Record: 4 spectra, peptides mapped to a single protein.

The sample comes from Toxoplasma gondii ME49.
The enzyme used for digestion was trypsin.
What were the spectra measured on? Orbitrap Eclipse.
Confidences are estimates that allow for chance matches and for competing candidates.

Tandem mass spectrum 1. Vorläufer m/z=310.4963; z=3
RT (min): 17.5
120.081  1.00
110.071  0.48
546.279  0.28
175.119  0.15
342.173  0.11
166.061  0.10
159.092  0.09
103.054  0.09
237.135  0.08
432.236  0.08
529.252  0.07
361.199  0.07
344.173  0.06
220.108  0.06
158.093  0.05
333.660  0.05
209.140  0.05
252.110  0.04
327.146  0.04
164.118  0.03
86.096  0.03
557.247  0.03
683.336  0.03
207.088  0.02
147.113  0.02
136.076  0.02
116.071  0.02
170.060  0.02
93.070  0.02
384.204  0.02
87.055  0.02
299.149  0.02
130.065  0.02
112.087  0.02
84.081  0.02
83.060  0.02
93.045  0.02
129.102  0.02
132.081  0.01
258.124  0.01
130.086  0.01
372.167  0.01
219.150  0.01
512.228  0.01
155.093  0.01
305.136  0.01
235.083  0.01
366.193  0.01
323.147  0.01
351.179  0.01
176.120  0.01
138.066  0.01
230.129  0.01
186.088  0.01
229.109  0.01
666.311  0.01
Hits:
* FVHNAWR (confidence 99%)
Assigned peaks: 87.055: immonium N, 110.071: immonium H, 112.087: immonium R-NH3, 120.081: immonium F, 158.093: y1-NH3, 159.092: immonium W, 175.119: y1, 176.120: y1 iso1, 186.088: NA internal, 209.140: VH-CO internal, 219.150: a2, 230.129: AW-CO internal, 237.135: VH internal, 252.110: HN internal, 258.124: AW internal, 323.147: HNA internal, 333.660: y5-NH3^2, 342.173: y5^2, 344.173: y2-NH3, 351.179: VHN internal, 361.199: y2, 366.193: b3-H2O, 372.167: NAW internal, 384.204: b3, 432.236: y3, 529.252: y4-NH3, 546.279: y4, 666.311: y5-NH3, 683.336: y5

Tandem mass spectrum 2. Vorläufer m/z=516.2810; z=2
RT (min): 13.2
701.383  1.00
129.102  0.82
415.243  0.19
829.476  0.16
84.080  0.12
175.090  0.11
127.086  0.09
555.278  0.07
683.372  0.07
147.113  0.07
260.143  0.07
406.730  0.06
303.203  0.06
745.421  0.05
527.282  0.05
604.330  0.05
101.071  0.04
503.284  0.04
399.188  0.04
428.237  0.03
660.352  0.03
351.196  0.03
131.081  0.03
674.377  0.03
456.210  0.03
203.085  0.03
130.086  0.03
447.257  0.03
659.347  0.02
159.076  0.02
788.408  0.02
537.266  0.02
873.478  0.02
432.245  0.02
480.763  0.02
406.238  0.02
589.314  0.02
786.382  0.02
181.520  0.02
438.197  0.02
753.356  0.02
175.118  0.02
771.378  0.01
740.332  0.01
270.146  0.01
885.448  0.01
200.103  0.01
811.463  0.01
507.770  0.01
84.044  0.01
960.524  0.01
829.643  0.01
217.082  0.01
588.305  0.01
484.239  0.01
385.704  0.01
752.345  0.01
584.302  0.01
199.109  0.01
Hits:
* AMKPTAEGVK (confidence 99%)
Assigned peaks: 84.044: immonium E-H2O, 84.080: immonium K-NH3, 129.102: y1-H2O, 130.086: y1-NH3, 147.113: y1, 175.090: a2, 199.109: PT internal, 203.085: b2, 260.143: MK internal, 270.146: PTA internal, 303.203: y3, 351.196: y7^2, 399.188: PTAE internal, 406.238: y8-H2O^2, 406.730: y8-NH3^2, 415.243: y8^2, 428.237: b4, 432.245: y4, 456.210: PTAEG internal, 480.763: y9^2, 503.284: y5, 507.770: parent-NH3^2, 555.278: PTAEGV internal, 604.330: y6, 683.372: y7-H2O, 701.383: y7, 786.382: b8, 811.463: y8-H2O, 829.476: y8, 885.448: b9, 960.524: y9

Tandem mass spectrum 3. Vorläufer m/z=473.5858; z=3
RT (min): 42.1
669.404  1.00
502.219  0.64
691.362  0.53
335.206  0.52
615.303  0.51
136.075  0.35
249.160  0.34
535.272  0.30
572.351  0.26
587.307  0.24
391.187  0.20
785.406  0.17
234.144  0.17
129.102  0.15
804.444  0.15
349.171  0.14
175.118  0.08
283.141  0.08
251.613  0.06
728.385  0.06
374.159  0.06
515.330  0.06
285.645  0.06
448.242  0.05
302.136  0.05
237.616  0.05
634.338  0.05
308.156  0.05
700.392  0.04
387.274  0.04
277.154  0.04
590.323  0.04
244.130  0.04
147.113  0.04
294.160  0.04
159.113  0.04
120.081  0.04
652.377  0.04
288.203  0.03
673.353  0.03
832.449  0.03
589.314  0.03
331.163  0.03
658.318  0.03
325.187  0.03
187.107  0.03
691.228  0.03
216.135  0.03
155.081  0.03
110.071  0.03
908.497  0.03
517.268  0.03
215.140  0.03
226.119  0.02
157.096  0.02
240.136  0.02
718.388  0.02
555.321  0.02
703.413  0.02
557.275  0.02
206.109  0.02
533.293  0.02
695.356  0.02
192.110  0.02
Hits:
* RGC[Carbamidomethyl]QLLGVSVDSK (confidence 99%)
Assigned peaks: 129.102: y1-H2O, 147.113: y1, 157.096: GV internal, 159.113: VS-CO internal, 187.107: VS internal, 216.135: y2-H2O, 226.119: GVS-H2O internal, 234.144: y2, 244.130: GVS internal, 251.613: b4^2, 302.136: SVD internal, 308.156: b5^2, 331.163: y3-H2O, 349.171: y3, 374.159: b3, 448.242: y4, 502.219: b4, 535.272: y5, 587.307: a5, 615.303: b5, 634.338: y6, 673.353: y7-H2O, 691.362: y7, 700.392: a6, 728.385: b6, 785.406: b7, 804.444: y8

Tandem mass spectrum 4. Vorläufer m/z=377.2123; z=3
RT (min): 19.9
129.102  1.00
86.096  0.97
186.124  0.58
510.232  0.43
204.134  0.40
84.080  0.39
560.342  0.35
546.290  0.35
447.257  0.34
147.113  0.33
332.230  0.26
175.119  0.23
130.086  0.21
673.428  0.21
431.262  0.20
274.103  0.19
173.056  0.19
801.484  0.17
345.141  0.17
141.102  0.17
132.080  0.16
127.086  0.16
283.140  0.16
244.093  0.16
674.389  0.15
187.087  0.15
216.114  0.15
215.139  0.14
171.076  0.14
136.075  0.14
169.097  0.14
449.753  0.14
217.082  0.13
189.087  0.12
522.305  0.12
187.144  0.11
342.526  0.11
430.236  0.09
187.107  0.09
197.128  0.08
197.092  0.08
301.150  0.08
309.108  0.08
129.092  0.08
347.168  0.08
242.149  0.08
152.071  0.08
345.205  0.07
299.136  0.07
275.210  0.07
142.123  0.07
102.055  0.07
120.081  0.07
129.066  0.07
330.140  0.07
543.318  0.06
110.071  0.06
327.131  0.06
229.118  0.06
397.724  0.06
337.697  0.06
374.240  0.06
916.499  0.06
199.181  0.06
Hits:
* NVELKDGGIGK (confidence 99%)
Assigned peaks: 84.080: immonium K-NH3, 86.096: immonium L/I, 102.055: immonium E, 129.102: y1-H2O, 130.086: y1-NH3, 147.113: y1, 186.124: a2, 187.107: y2-NH3, 197.092: b2-NH3, 204.134: y2, 301.150: KDG internal, 337.697: y7^2, 374.240: y4, 431.262: y5, 449.753: y9-H2O^2, 546.290: y6, 674.389: y7, 916.499: y9

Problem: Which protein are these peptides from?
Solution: Alkyl hydroperoxide reductase/ Thiol specific antioxidant/ Mal allergen, putative (TGME49_217890, A0A125YNG8).

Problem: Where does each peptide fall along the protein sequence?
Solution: RGCQLLGVSVDSK (68-80), FVHNAWR (81-87), NVELKDGGIGK (88-98), AMKPTAEGVK (181-190).

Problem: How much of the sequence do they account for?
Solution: 21% coverage, from 41 of 196 residues.